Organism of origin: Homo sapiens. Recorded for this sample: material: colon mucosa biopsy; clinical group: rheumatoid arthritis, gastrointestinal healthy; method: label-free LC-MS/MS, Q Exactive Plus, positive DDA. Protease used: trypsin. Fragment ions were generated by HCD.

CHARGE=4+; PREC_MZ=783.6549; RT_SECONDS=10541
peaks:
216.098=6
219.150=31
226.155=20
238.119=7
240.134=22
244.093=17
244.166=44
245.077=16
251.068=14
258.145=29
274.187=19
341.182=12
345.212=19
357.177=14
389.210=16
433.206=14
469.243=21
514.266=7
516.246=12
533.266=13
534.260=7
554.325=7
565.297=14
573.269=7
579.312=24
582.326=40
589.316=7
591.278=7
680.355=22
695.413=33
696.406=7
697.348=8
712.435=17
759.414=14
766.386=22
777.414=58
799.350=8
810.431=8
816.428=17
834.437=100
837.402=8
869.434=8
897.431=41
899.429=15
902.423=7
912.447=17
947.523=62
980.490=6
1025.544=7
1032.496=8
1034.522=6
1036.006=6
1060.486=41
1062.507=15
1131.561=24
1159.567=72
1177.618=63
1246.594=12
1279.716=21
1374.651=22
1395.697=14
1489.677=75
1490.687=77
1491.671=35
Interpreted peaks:
internal SQ	216.098
y2-H2O	226.155
internal QD	244.093
y2	244.166
internal DPK	341.182
y3	345.212
internal DQL	357.177
y7++	389.210
internal PTYA	433.206
internal QDPK	469.243
y5	579.312
internal PKDQL	582.326
y6	680.355
internal PKDQLL	695.413
y7-H2O	759.414
b6	766.386
y7	777.414
y8-H2O	816.428
y8	834.437
a7	869.434
b7	897.431
y9	947.523
a8	1032.496
b17++	1036.006
b8	1060.486
a9	1131.561
b9	1159.567
b10	1246.594
b11	1374.651
b12	1489.677
b12 13C	1490.687
Suggested sequence: AYLRDFMYVSQDPKDQLLLGPTYATPK picked at isotope +1 [90%]
Mods: none | Molecular formula: C144H220N34O42S | Monoisotopic mass: 3129.5845 Da | Share of listed intensity explained: 67% | Bond coverage: 15 of 26 | Protein match: Trifunctional enzyme subunit beta, mitochondrial (HADHB, P55084) | Precursor neutral mass: 3130.590 Da (M+1 peak)